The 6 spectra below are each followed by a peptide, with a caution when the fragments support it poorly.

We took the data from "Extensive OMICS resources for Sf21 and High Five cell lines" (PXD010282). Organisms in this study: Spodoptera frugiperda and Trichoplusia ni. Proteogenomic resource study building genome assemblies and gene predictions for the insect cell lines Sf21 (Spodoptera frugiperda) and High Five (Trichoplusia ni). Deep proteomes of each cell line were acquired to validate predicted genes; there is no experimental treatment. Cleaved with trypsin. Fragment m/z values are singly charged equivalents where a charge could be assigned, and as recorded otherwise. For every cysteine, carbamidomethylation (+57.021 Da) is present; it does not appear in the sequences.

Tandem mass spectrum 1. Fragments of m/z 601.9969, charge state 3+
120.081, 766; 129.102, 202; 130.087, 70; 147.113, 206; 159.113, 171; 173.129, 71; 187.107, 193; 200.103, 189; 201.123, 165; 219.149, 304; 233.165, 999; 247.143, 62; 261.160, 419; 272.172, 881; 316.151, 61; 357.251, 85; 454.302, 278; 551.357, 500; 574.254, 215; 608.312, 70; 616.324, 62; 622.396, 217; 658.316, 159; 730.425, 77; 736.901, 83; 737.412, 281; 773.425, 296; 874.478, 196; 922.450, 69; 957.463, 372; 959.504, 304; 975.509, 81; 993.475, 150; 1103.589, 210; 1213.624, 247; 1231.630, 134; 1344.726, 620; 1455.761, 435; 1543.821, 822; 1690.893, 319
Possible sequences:
#1 LFAQLQTQHDAPPPIK (very high)
Formula: C83H130N22O23; Precursor error: +0.5 ppm; Share of listed intensity explained: 65%; Taxon: Trichoplusia ni
What each peak is:
* 233.165 = a2
* 1543.821 = y14
* 120.081 = imm F
* 1344.726 = y12
* 551.357 = y5
* 1455.761 = y13-NH3
* 261.160 = b2
* 1690.893 = y15
* 737.412 = y7
* 454.302 = y4
* 1213.624 = y11-H2O
* 622.396 = y6
* 1103.589 = y10
* 147.113 = y1
* 129.102 = y1-H2O
* 874.478 = y8
* 200.103 = int(AQ)
* 357.251 = y3
* 736.901 = y13++
* 130.087 = y1-NH3
* 616.324 = y11++

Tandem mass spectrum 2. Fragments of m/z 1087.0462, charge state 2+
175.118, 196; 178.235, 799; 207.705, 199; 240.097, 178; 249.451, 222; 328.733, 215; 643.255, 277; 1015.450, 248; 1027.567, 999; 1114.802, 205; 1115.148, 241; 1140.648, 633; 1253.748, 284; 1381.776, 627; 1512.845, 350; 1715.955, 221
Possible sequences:
#1 EQQQM[Oxidation]MQIIAQQQAAALAR (high)
Formula: C89H153N29O30S2; Precursor error: -0.1 ppm; Share of listed intensity explained: 64%
What each peak is:
* 1027.567 = y10
* 1140.648 = y11
* 1381.776 = y13
* 1512.845 = y14
* 1253.748 = y12
* 643.255 = b5-H2O
* 1015.450 = b8-H2O
* 175.118 = y1
* 240.097 = b2-H2O

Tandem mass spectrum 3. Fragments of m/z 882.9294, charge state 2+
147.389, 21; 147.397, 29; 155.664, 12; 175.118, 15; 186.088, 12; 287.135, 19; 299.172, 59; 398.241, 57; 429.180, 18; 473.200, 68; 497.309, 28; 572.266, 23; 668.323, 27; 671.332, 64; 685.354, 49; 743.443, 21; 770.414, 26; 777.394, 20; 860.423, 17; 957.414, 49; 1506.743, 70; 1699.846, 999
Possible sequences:
#1 NALVAFEAGTSRDEER (high)
Formula: C73H117N23O28; Precursor error: +0.2 ppm; Share of listed intensity explained: 9%; Taxon: Spodoptera frugiperda
What each peak is:
* 299.172 = b3
* 398.241 = b4
* 287.135 = y2-NH3
* 175.118 = y1
* 186.088 = b2

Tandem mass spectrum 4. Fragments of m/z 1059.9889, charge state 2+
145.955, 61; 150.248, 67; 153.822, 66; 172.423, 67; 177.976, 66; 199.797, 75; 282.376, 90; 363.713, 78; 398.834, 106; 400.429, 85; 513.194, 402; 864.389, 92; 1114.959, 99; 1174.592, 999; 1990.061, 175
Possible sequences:
#1 [Gln->pyro-Glu]-QTENGFDGIPNVSDDMGIVK (low)
What each peak is:
* 1174.592 = y11
* 513.194 = b5

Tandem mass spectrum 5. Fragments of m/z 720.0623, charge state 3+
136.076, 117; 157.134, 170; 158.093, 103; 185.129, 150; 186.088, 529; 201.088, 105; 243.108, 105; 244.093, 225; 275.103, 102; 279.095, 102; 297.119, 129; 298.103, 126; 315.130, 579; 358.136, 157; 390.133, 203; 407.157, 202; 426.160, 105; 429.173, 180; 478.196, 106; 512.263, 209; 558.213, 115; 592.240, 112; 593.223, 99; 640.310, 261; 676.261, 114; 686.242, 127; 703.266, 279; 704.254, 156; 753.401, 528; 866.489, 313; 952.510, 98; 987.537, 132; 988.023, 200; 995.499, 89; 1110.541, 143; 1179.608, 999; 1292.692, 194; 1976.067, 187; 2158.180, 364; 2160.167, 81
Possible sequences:
#1 ALANLRPADAADLLLQHAER (high)
Formula: C93H156N30O29; Precursor error: -0.2 ppm; Share of listed intensity explained: 41%; Taxon: Trichoplusia ni
What each peak is:
* 1179.608 = b12
* 753.401 = y6
* 2158.180 = parent
* 866.489 = y7
* 640.310 = y5
* 512.263 = y4
* 1292.692 = b13
* 157.134 = a2
* 185.129 = b2
* 987.537 = y18++
* 158.093 = y1-NH3

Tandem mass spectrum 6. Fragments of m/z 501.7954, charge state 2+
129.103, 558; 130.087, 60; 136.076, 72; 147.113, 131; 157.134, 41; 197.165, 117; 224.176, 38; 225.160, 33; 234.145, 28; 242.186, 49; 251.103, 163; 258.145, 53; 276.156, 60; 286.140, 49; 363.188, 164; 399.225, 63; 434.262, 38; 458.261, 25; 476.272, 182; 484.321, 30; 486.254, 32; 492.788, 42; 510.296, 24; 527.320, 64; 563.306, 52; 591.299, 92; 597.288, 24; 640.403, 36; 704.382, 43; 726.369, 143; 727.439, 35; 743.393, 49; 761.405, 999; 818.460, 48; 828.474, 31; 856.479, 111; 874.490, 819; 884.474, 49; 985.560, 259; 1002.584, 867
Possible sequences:
#1 KLGLDLSEK (very high)
Formula: C44H79N11O15; Precursor error: +0.5 ppm; Share of listed intensity explained: 80%; Taxon: Trichoplusia ni
What each peak is:
* 761.405 = y7
* 1002.584 = parent
* 874.490 = y8
* 129.103 = y1-H2O
* 476.272 = y4
* 363.188 = y3
* 147.113 = y1
* 856.479 = b8
* 591.299 = y5
* 527.320 = b5
* 399.225 = int(LGLD)
* 276.156 = y2
* 130.087 = y1-NH3
* 258.145 = y2-H2O
* 286.140 = int(GLD)
* 242.186 = b2
* 743.393 = y7-H2O
* 704.382 = y6
* 492.788 = parent-H2O++
* 224.176 = b2-H2O
* 640.403 = b6
* 727.439 = b7
* 225.160 = b2-NH3
* 458.261 = y4-H2O
* 510.296 = b5-NH3